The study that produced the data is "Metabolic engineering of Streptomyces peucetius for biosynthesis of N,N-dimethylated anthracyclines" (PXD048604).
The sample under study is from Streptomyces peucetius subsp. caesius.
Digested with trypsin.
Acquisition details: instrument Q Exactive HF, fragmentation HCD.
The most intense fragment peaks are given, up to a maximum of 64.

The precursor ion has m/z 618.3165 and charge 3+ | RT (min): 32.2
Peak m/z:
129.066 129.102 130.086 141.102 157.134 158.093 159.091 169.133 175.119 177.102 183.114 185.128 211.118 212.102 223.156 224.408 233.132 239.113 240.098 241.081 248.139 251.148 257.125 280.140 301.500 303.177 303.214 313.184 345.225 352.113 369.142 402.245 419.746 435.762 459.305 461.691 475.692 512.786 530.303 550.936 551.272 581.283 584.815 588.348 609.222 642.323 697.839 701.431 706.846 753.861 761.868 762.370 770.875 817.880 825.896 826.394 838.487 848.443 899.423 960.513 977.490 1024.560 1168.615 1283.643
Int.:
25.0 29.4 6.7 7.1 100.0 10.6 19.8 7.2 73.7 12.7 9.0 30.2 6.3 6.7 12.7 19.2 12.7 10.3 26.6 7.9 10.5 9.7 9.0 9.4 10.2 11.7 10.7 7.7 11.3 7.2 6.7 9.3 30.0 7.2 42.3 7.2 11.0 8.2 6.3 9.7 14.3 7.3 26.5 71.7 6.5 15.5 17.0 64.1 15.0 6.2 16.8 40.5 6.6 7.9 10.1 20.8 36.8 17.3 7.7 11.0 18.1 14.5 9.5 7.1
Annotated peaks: {"157.134": "a2", "158.093": "y1-NH3", "159.091": "W immonium", "175.119": "y1", "185.128": "b2", "223.156": "int(HI-CO)", "251.148": "int(HI)", "257.125": "int(QQ)", "303.214": "y2", "313.184": "b3", "419.746": "y7++", "459.305": "y4", "512.786": "y8++", "584.815": "y10++", "588.348": "y5", "642.323": "y11++", "697.839": "y12-H2O++", "701.431": "y6", "706.846": "y12++", "761.868": "y13-H2O++", "762.370": "y13-NH3++", "770.875": "y13++", "825.896": "y14-H2O++", "826.394": "y14-NH3++", "838.487": "y7", "1024.560": "y8", "1168.615": "y10", "1283.643": "y11"}
Best match: AIQQEDGSWHIEGVKR
Conf.: 99%
PTMs: none
Intensity explained: 65%
Observed mass: 1851.928 Da
Residues whose order the peaks leave open: A1-I2, G7-S8, G13-V14